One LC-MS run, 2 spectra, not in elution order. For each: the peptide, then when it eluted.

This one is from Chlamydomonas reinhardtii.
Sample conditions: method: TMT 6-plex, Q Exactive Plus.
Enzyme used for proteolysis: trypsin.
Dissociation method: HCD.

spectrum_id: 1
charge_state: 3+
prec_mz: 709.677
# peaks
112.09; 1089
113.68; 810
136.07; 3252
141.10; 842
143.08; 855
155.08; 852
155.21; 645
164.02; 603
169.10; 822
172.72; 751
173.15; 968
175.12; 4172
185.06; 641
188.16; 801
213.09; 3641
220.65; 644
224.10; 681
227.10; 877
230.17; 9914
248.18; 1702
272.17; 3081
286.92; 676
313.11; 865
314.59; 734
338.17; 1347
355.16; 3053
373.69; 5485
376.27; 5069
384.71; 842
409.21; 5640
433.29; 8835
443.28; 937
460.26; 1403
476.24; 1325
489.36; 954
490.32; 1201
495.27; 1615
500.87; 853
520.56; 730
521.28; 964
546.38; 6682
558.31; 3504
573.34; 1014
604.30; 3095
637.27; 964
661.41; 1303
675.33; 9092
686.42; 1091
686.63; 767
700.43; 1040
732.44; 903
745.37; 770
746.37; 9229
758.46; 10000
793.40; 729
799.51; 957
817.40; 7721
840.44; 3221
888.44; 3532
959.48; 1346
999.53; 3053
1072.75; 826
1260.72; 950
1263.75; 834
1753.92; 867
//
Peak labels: 376.27 -> y1 +K(+229.16) | 433.29 -> y2 +G | 546.38 -> y3 +L | 661.41 -> y4 +D | 758.46 -> y5 +P | 476.24 -> b2 +(+229.16)-MD | 604.30 -> b4 +GA | 675.33 -> b5 +A | 746.37 -> b6 +A | 817.40 -> b7 +A | 888.44 -> b8 +A | 959.48 -> b9 +A | 999.53 -> y8-H3PO4 | 143.08 -> internal AA | 213.09 -> internal DP | 230.17 -> intact tag
Hits: {"(+229.16)-MDGAAAAAAAGS(+79.97)DPDLGK(+229.16)": "99%"}
Retention time: 180.1 min

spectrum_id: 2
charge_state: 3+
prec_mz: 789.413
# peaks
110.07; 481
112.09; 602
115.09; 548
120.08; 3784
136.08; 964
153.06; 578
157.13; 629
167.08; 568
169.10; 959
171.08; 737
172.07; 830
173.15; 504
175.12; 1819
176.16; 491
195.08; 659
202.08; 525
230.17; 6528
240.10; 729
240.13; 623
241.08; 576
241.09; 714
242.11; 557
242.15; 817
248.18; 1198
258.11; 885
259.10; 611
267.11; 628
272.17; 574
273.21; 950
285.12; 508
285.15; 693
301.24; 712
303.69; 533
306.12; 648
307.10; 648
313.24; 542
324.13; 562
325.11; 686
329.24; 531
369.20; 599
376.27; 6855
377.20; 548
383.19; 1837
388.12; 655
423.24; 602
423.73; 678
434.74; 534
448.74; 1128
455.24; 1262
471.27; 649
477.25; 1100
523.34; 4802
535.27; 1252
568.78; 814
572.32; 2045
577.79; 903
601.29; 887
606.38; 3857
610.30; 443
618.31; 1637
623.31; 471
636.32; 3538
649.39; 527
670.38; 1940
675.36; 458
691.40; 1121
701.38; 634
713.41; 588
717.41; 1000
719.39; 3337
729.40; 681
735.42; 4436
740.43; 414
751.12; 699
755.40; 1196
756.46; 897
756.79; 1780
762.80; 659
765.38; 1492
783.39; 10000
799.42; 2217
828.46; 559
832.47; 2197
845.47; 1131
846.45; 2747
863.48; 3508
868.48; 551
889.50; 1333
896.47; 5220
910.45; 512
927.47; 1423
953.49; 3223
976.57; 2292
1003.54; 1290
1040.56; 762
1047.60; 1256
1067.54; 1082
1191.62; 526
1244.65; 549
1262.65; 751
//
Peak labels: 376.27 -> y1 +K(+229.16) | 523.34 -> y2 +F | 670.38 -> y3 +M(+15.99) | 799.42 -> y4 +E | 927.47 -> y5 +Q | 1040.56 -> y6 +I | 377.20 -> b1 +(+229.16)-M(+15.99) | 535.27 -> b3 +SA | 636.32 -> b4 +T | 783.39 -> b5 +F | 896.47 -> b6 +I | 953.49 -> b7 +G | 1067.54 -> b8 +N | 606.38 -> y3-CH4SO | 735.42 -> y4-CH4SO | 863.48 -> y5-CH4SO | 910.45 -> y5-NH3 | 455.24 -> y5-H2O²⁺ | 976.57 -> y6-CH4SO | 1047.60 -> y7-CH4SO | 471.27 -> b3-CH4SO | 572.32 -> b4-CH4SO | 618.31 -> b4-H2O | 719.39 -> b5-CH4SO | 765.38 -> b5-H2O | 832.47 -> b6-CH4SO | 889.50 -> b7-CH4SO | 1003.54 -> b8-CH4SO | 1191.62 -> b10-CH4SO | 1262.65 -> b11-CH4SO | 755.40 -> a5 | 868.48 -> a6 | 241.09 -> internal GNS-H2O | 259.10 -> internal GNS | 285.15 -> internal IGN | 120.08 -> imm F | 230.17 -> intact tag
Hits: {"(+229.16)-M(+15.99)SATFIGNSTAIQEM(+15.99)FK(+229.16)": "99%"}
Retention time: 193.6 min